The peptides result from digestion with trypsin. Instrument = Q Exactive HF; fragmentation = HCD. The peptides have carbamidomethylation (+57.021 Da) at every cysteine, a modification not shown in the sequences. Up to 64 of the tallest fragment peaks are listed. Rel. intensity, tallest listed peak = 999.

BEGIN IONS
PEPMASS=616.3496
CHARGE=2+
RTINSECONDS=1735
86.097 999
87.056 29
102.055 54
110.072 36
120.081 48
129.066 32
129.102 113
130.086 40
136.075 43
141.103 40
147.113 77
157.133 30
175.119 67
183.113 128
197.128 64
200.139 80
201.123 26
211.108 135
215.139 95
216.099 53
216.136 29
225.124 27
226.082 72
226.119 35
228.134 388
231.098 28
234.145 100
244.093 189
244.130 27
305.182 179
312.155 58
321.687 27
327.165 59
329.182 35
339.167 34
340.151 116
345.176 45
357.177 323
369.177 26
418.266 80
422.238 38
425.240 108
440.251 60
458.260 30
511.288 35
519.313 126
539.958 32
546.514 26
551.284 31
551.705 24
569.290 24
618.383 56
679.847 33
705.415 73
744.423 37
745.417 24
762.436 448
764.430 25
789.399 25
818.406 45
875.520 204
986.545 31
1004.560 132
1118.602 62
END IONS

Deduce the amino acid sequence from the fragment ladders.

The precursor ion (m/z 616.3496, charge 2+) has a neutral mass of 1230.685 Da.

y ladder, read from the C-terminal end, beginning with water plus a proton (19.018):
y1 147.113: +128.095 = K
y2 234.145: +87.032 = S
y3 305.182: +71.037 = A
y4 418.266: +113.084 = L/I
y5 519.313: +101.047 = T
y6 618.383: +99.070 = V
y7 705.415: +87.032 = S
y8 762.436: +57.021 = G
y9 875.520: +113.084 = L/I
y10 1004.560: +129.040 = E
y11 1118.602: +114.042 = N
Mass difference, last y ion to MH+: 113.09 = L/I

b ladder, starting at 1.007 for a proton, read from the N-terminus:
b2 228.134: +227.127 = tentatively A + R, or L/I + N, or Q + V, order unknown
b3 357.177: +129.043 = E

Matched to INELGSVTIASK, 1230.682 Da calc. Caveat: nothing in these steps tells L from I.

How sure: 99%
Peak annotations: 147.113 -> y1; 234.145 -> y2; 305.182 -> y3; 418.266 -> y4; 519.313 -> y5; 618.383 -> y6; 705.415 -> y7; 762.436 -> y8; 875.520 -> y9; 1004.560 -> y10; 1118.602 -> y11; 228.134 -> b2; 357.177 -> b3; 129.102 -> y1-H2O; 130.086 -> y1-NH3; 216.136 -> y2-H2O; 744.423 -> y8-H2O; 986.545 -> y10-H2O; 211.108 -> b2-NH3; 339.167 -> b3-H2O; 340.151 -> b3-NH3; 200.139 -> a2; 329.182 -> a3; 183.113 -> VT-H2O internal; 197.128 -> TI-H2O internal; 201.123 -> VT internal; 215.139 -> TI internal; 216.099 -> NE-CO internal; 226.082 -> NE-H2O internal; 226.119 -> GSV-H2O internal; 244.093 -> NE internal; 244.130 -> GSV internal; 345.176 -> GSVT internal; 86.097 -> L/I immonium; 87.056 -> N immonium; 102.055 -> E immonium